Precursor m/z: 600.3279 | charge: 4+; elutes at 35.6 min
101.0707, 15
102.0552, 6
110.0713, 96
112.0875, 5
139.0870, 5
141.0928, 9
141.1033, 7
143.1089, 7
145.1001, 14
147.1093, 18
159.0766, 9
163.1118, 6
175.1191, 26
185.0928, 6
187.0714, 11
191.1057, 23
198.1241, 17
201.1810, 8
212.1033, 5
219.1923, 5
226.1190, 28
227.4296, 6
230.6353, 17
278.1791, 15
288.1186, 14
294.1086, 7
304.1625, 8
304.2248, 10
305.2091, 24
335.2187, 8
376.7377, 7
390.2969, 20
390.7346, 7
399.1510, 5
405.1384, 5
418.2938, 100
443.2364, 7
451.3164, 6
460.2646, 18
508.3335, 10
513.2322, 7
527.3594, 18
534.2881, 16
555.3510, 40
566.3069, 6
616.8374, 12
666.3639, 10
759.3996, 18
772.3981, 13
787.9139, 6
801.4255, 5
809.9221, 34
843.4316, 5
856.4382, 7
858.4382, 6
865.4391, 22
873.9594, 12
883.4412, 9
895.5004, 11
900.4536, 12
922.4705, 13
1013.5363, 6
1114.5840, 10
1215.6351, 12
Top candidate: [iTRAQ8plex]-IHPQTGEVTTLQTLDRER (confidence 0.99)
Modified residues: an iTRAQ 8-plex tag on the N-terminus | Monoisotopic mass: 2397.2919 Da | Matched intensity: 76% | Bond coverage: 11 of 17
Marked peaks: 101.0707 is Q immonium; 102.0552 is E immonium; 110.0713 is H immonium; 112.0875 is R-NH3 immonium; 159.0766 is TG internal; 175.1191 is y1; 187.0714 is GE internal; 198.1241 is PQ-CO internal; 226.1190 is PQ internal; 230.6353 is y3 2+; 278.1791 is b2 2+; 288.1186 is TGE internal; 304.1625 is y2; 305.2091 is intact tag; 390.2969 is a1; 390.7346 is b4 2+; 418.2938 is b1; 443.2364 is y3-NH3; 460.2646 is y3; 513.2322 is PQTGE internal; 527.3594 is a2; 534.2881 is b7 2+; 555.3510 is b2; 566.3069 is y9 2+; 616.8374 is y10 2+; 666.3639 is y11 2+; 759.3996 is y13 2+; 772.3981 is y6-NH3; 801.4255 is y14-NH3 2+; 809.9221 is y14 2+; 865.4391 is y15-NH3 2+; 873.9594 is y15 2+; 900.4536 is y7-NH3; 922.4705 is y16 2+; 1013.5363 is y8-NH3; 1114.5840 is y9-NH3; 1215.6351 is y10-NH3

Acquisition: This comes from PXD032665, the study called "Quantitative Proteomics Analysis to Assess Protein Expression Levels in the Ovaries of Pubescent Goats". This sample is of Capra hircus origin. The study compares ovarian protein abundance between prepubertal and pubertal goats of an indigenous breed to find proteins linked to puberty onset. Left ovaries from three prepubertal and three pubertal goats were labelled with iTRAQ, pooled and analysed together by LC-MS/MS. The sample: strain: Anhui white goat; material: ovary; itraq mix: prepubertal and pubertal ovaries. The protease here was trypsin. The instrument in this experiment was Q Exactive HF.